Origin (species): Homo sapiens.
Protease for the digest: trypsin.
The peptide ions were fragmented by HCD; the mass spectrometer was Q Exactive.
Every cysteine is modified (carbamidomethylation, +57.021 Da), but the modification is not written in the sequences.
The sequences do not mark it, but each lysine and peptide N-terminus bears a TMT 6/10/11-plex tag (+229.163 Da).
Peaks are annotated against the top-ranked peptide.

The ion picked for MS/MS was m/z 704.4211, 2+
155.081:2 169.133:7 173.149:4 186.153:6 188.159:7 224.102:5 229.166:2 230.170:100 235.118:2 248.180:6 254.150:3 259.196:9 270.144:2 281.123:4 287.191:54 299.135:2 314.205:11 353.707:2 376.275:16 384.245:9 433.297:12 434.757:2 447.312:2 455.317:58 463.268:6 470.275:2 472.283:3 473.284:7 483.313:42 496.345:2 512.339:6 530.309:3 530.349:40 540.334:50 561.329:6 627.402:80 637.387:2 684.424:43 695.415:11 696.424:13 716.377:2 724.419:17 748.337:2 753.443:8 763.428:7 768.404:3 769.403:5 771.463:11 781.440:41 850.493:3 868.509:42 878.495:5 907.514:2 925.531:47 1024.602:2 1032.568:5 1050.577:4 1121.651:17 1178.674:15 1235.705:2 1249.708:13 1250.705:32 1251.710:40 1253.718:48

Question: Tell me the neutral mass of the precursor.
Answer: 1406.828 Da = 2 × (m/z − 1.00728).

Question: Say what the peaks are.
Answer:
* 376.275 = y1 +K
* 433.297 = y2 +G
* 530.349 = y3 +P
* 627.402 = y4 +P
* 684.424 = y5 +G
* 771.463 = y6 +S
* 868.509 = y7 +P
* 434.757 = y7++
* 925.531 = y8 +G
* 463.268 = y8++
* 1024.602 = y9 +V
* 1121.651 = y10 +P
* 561.329 = y10++
* 287.191 = b1 +G
* 384.245 = b2 +P
* 483.313 = b3 +V
* 540.334 = b4 +G
* 637.387 = b5 +P
* 724.419 = b6 +S
* 781.440 = b7 +G
* 878.495 = b8 +P
* 1032.568 = b10 +PG
* 512.339 = y3-H2O
* 753.443 = y6-H2O
* 850.493 = y7-H2O
* 907.514 = y8-H2O
* 763.428 = b7-H2O
* 259.196 = a1
* 455.317 = a3
* 696.424 = a6
* 695.415 = precursor-H2O++
* 155.081 = int(GP)
* 254.150 = int(PVG)
* 299.135 = int(GPSG)
* 230.170 = tag ion

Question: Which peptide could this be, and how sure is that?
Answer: GPVGPSGPPGK
Confidence: 0.99

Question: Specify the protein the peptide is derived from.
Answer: Collagen alpha-1(III) chain (COL3A1, P02461), residues 1140 to 1150.

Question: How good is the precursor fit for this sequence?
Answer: The mass error is -0.8 ppm, as the calculated m/z is 704.4216.